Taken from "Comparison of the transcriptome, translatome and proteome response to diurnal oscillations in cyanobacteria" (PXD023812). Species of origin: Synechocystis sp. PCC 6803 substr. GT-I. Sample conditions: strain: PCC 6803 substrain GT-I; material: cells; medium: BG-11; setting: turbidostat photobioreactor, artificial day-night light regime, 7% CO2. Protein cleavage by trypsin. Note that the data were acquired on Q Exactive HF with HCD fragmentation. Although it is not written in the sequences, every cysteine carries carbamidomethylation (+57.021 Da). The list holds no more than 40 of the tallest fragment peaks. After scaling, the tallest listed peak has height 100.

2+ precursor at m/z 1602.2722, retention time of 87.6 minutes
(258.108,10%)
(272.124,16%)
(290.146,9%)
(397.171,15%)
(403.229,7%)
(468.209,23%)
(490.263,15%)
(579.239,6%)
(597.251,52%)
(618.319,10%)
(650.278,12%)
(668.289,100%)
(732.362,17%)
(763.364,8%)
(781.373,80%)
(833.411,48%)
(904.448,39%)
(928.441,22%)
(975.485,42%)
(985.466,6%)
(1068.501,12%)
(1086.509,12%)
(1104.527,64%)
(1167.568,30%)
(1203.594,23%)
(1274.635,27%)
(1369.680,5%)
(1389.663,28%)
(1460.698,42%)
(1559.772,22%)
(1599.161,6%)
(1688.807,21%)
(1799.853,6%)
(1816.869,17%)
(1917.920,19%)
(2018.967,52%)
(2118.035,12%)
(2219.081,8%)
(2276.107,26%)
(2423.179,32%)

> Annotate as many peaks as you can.
| m/z | ion |
|---|---|
| 290.146 | y2+ |
| 403.229 | y3+ |
| 490.263 | y4+ |
| 618.319 | y5+ |
| 732.362 | y6+ |
| 833.411 | y7+ |
| 904.448 | y8+ |
| 975.485 | y9+ |
| 1104.527 | y10+ |
| 1203.594 | y11+ |
| 1274.635 | y12+ |
| 1389.663 | y13+ |
| 1460.698 | y14+ |
| 1559.772 | y15+ |
| 1688.807 | y16+ |
| 1816.869 | y17+ |
| 1917.920 | y18+ |
| 2018.967 | y19+ |
| 2118.035 | y20+ |
| 2219.081 | y21+ |
| 2276.107 | y22+ |
| 2423.179 | y23+ |
| 397.171 | b4+ |
| 468.209 | b5+ |
| 597.251 | b6+ |
| 668.289 | b7+ |
| 781.373 | b8+ |
| 928.441 | b9+ |
| 985.466 | b10+ |
| 1086.509 | b11+ |
| 1799.853 | y17-NH3+ |
| 579.239 | b6-H2O+ |
| 650.278 | b7-H2O+ |
| 763.364 | b8-H2O+ |
| 1068.501 | b11-H2O+ |
| 1167.568 | b12-H2O+ |
| 258.108 | internal-QE |
| 272.124 | internal-AEA |

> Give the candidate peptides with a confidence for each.
(-17.03)-QVGEAEAIFGTVTTQEVADAVEAATNQSLDR [99%]

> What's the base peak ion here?
m/z 668.289 is assigned as b7+, that is, the first 7 residues (QVGEAEA), charge 1+.